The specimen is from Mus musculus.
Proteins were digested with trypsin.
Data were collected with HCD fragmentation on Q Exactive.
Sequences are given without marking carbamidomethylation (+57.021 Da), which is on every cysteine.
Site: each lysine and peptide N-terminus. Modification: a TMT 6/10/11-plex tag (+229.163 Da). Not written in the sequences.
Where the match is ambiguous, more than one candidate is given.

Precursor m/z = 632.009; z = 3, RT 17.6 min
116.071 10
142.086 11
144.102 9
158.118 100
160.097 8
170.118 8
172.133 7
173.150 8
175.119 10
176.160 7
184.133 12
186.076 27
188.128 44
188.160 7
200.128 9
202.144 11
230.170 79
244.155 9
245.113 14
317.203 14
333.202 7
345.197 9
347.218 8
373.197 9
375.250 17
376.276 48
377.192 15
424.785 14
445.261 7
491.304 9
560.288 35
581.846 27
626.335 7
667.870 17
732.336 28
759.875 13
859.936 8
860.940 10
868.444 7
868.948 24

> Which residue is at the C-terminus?
Lysine, written K.

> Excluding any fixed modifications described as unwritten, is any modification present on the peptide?
Yes, this peptide carries deamidation on N5.

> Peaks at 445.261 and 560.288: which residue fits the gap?
The peaks are 115.027 apart, matching aspartate (D) with residue mass 115.027.

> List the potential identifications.
SQDGN[+0.9840]NAEKDK
Estimated probability: 98%

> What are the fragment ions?
intact tag at 230.170; b1 at 317.203; y1 at 376.276; y3^2 at 424.785; b2 at 445.261; y2 at 491.304; b3 at 560.288; y6^2 at 581.846; precursor-17^3 at 626.335; y8^2 at 667.870; b5 at 732.336; b10^2 at 759.875

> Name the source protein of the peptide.
SH3 and cysteine-rich domain-containing protein 3 (Stac3, Q8BZ71), residues 216 to 226.

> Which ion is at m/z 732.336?
m/z 732.336 = b5; the first 5 residues (SQDGN), charge 1+.